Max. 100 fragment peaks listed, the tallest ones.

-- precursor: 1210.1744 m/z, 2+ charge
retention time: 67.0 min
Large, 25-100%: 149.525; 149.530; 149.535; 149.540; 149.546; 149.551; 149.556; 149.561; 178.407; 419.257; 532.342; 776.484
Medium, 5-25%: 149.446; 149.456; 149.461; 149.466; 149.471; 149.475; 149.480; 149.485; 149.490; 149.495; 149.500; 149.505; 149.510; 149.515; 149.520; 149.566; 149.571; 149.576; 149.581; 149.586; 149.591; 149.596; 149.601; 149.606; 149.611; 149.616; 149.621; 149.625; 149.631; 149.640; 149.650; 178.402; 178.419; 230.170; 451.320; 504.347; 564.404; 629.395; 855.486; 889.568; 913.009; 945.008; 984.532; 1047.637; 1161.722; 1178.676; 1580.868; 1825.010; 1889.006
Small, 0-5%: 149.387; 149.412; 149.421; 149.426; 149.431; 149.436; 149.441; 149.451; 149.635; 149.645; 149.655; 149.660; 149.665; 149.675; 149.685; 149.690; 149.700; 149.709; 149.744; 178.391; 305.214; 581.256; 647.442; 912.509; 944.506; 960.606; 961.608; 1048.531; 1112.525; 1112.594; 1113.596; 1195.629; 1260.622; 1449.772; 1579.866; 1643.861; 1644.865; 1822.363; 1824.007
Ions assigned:
451.320	y_1 +K[TMTpro]
564.404	y_2 +I
776.484	y_4 +PD
889.568	y_5 +L
960.606	y_6 +A
1047.637	y_7 +S
944.506	y_14++
419.257	b_1 +[TMTpro]-N
532.342	b_2 +L
629.395	b_3 +P
855.486	b_5 +PE
984.532	b_6 +E
1112.594	b_7 +Q
1643.861	b_12
1824.007	y_14-CH4SO
912.509	y_14-CH4SO++
1195.629	b_8-CH4SO
1579.866	b_12-CH4SO
504.347	a_2
305.214	cleaved tag
961.608	y_6 13C
1113.596	b_7 13C
1644.865	b_12 13C
Top candidate: [TMTpro]-NLPPEEQM[Oxidation]ISALPDIK[TMTpro]
Confidence: confident, 99%
Lower-ranked matches: none found
Formula: C95[13C]14H181N21[15N]4O33S
Theoretical neutral mass: 2418.3325 Da
Mass error: +0.7 ppm
Explained intensity: 22%
Cleavages seen: 12 of 15
Species: Homo sapiens
Order not fixed by the main ion series: P4-E5, M8-I9, P13-D14

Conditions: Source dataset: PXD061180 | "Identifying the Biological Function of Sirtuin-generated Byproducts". The sample originates from Homo sapiens. Sample details: strain: HCT116; material: cell lysate; extract: soluble fraction after 48-58 °C heat gradient; multiplexed treatments: water control, O-acetyl-ADP-ribose, ADP-ribose, nicotinamide, NAD, AMP (1 mM each). Protein cleavage by trypsin. Precursors were fragmented using HCD; instrument: Orbitrap Fusion Lumos.